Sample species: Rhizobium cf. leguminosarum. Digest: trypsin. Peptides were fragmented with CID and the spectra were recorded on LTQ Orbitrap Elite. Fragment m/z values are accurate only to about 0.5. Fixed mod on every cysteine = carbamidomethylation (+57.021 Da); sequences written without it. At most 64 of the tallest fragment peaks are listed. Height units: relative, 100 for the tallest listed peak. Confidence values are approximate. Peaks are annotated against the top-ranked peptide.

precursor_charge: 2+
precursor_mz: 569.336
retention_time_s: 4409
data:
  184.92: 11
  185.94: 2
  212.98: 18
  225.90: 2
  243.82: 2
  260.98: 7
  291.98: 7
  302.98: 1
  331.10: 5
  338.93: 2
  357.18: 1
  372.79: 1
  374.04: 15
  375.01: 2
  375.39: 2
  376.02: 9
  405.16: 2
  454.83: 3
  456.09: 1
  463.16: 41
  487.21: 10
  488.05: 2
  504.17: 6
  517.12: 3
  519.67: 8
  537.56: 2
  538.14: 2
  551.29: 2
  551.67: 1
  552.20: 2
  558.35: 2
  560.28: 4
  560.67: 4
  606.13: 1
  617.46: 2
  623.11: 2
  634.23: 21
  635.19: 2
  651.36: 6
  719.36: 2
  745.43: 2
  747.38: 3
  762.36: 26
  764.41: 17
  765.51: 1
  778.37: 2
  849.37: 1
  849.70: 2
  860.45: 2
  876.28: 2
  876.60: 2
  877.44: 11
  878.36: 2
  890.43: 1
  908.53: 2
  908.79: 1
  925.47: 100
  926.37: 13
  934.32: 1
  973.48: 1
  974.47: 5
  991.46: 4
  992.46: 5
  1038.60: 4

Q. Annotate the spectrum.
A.
260.98	y2 +NK
374.04	y3 +L
487.21	y4 +L
762.36	y6 +QF
925.47	y7 +Y
463.16	y7(2+)
1038.60	y8 +L
519.67	y8(2+)
212.98	b2 +VL
376.02	b3 +Y
504.17	b4 +Q
651.36	b5 +F
764.41	b6 +L
877.44	b7 +L
991.46	b8 +N
908.53	y7-NH3
747.38	b6-NH3
860.45	b7-NH3
974.47	b8-NH3
184.92	a2
634.23	y5 or b5-NH3
560.28	precursor-H2O(2+)
375.01	y3 13C
488.05	y4 13C
765.51	b6 13C
878.36	b7 13C
926.37	y7 13C

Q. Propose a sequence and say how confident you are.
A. VLYQFLLNK, 99%

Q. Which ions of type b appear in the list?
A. b2, b3, b4, b5, b6, b7 and b8.

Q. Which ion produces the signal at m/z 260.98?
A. Ion y2 is the peak at m/z 260.98: the last 2 residues (NK), charge 1+.

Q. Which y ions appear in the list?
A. y2, y3, y4, y6, y7 and y8.

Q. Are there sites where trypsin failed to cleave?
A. No.